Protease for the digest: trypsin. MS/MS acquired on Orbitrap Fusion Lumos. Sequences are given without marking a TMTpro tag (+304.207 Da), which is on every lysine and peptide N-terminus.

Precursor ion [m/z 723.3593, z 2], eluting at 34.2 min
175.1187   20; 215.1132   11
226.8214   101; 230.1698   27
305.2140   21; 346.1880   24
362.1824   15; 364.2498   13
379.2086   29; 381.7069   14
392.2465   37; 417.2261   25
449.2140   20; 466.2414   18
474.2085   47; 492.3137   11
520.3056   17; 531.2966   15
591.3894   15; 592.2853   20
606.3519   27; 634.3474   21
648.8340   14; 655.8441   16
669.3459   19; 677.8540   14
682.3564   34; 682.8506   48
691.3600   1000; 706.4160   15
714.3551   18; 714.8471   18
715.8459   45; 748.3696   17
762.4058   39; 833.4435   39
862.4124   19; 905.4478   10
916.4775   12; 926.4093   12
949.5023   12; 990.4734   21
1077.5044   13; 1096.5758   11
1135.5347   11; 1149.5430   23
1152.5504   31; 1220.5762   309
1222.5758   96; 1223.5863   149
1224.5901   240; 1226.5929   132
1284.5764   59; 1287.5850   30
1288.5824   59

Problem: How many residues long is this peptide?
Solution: It contains 11 residues.

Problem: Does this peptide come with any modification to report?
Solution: Yes, the peptide carries oxidation on M7.

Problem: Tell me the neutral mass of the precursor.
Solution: Using (m/z − 1.00728) × 2, the mass is 1444.704 Da.

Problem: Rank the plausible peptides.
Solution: SQNGAAM[Oxidation]SFGR
Certainty: firm, 99%

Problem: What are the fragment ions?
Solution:
ion	m/z
precursor-CH4SO^2	691.3600
b5	762.4058
b6	833.4435
b1	392.2465
y3	379.2086
a3	606.3519
cleaved tag	305.2140
b3	634.3474
y10-CH4SO	990.4734
y1	175.1187
y4-NH3	449.2140
y9-CH4SO	862.4124
precursor-NH3^2	714.8471
precursor-H2O^2	714.3551
y4	466.2414
b2	520.3056
y8-CH4SO	748.3696
y3-NH3	362.1824
a1	364.2498
b7-CH4SO	916.4775
y9	926.4093
y2-NH3	215.1132
a2	492.3137

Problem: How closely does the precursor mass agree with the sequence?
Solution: Calc. m/z 723.3600, error -0.9 ppm.

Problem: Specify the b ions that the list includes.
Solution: b1, b2, b3, b5 and b6.

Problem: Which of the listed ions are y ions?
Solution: y1, y3, y4 and y9.